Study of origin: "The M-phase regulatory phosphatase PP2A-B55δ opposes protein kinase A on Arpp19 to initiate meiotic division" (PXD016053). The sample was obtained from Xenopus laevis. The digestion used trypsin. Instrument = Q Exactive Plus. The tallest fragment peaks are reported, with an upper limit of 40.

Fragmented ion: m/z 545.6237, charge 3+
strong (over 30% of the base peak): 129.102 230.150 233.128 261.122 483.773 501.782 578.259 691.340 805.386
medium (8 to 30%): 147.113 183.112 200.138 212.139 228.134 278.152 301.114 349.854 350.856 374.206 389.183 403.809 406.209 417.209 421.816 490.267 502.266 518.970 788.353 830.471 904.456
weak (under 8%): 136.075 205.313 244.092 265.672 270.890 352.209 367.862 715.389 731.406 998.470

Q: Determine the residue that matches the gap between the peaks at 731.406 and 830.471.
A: The residue matching the gap of 99.065 is valine (V), residue mass 99.068.

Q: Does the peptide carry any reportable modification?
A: No.

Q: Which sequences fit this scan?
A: TKPYIQVNIGDQMK [secure, 99%]

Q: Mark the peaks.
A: 129.102 (y1-H2O), 136.075 (imm(Y)), 147.113 (y1), 200.138 (int QV-CO), 212.139 (b2-H2O), 228.134 (int QV), 230.150 (b2), 244.092 (int DQ), 261.122 (y4++), 278.152 (y2), 301.114 (int GDQ), 374.206 (int PYI), 389.183 (y3-NH3), 406.209 (y3), 490.267 (b4), 502.266 (int PYIQ), 578.259 (y5), 691.340 (y6), 731.406 (b6), 788.353 (y7-NH3), 805.386 (y7), 830.471 (b7), 904.456 (y8)

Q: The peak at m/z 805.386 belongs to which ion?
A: At m/z 805.386: y7, corresponding to the last 7 residues (NIGDQMK), charge 1+.

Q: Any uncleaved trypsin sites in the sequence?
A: None.